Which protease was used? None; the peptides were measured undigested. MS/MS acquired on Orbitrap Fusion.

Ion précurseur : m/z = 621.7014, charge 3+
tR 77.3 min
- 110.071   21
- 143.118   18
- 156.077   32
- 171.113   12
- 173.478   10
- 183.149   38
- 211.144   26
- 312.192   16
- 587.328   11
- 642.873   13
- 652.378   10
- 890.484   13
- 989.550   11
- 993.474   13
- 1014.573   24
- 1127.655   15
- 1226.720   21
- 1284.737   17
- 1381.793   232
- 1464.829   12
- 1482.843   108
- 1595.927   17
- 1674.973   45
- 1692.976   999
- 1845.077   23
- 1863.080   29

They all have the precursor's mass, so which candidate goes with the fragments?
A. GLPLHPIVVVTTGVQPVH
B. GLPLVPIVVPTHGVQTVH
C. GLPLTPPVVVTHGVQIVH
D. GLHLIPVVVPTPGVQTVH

(C)

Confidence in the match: very high, 99%
Interpreted peaks:
110.071 → H immonium
143.118 → a2
156.077 → y1
171.113 → b2
183.149 → internal LP-28
211.144 → internal LP
312.192 → internal PLT
642.873 → y12^2
652.378 → y6
890.484 → y8
989.550 → y9
1284.737 → y12
1381.793 → y13
1464.829 → y14-18
1482.843 → y14
1595.927 → y15
1674.973 → y16-18
1692.976 → y16
1863.080 → prec